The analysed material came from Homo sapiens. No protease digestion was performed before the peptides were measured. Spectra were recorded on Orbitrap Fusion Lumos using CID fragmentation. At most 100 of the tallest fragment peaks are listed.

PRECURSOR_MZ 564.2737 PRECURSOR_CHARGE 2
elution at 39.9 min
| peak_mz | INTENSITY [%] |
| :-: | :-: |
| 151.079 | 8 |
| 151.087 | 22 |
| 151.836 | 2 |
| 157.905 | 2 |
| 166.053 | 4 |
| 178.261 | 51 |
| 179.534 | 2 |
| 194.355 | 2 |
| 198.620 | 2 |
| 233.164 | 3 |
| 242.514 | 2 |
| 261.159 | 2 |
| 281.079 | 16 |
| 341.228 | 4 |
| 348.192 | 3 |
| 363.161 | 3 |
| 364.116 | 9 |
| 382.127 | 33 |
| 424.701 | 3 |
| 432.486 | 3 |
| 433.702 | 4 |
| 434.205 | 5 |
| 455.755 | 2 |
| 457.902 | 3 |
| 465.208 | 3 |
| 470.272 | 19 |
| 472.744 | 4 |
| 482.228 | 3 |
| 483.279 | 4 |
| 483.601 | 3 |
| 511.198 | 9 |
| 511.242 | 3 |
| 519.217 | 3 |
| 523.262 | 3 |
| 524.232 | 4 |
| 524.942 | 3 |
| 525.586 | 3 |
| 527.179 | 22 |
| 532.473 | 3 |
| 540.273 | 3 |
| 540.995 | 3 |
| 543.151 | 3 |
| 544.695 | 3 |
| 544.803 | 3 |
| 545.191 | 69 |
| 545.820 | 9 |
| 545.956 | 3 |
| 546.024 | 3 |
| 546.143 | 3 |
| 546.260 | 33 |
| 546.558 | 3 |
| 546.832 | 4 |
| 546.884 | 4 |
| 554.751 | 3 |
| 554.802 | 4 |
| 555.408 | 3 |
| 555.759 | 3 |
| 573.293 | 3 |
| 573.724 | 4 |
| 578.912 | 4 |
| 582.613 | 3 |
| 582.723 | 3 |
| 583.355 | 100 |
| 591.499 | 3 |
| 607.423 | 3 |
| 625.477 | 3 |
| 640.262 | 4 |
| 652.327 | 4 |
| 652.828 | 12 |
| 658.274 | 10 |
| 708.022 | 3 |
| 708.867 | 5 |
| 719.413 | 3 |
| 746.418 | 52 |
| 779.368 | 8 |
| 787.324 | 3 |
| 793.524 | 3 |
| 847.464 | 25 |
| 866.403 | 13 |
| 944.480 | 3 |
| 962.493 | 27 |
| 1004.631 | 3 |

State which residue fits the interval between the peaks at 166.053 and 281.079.
The gap equals 115.026 and corresponds to aspartate (D), which has a residue mass of 115.027.

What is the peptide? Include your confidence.
RAIEIYTDM(+15.99)
Estimated confidence: 99%
Also possible: none close

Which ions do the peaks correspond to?
166.053  y1+
281.079  y2+
382.127  y3+
545.191  y4+
658.274  y5+
787.324  y6+
341.228  b3+
470.272  b4+
583.355  b5+
746.418  b6+
847.464  b7+
962.493  b8+
364.116  y3-H2O+
527.179  y4-H2O+
640.262  y5-H2O+
944.480  b8-H2O+
472.744  b8-H2O++
555.759  precursor-NH3++

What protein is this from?
Alpha-soluble NSF attachment protein (NAPA, P54920), residues 106 to 114.

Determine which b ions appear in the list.
b3, b4, b5, b6, b7 and b8.

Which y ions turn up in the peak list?
y1, y2, y3, y4, y5 and y6.

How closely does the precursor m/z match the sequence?
From the calculated m/z, 564.2737, an error of 0.0 ppm follows.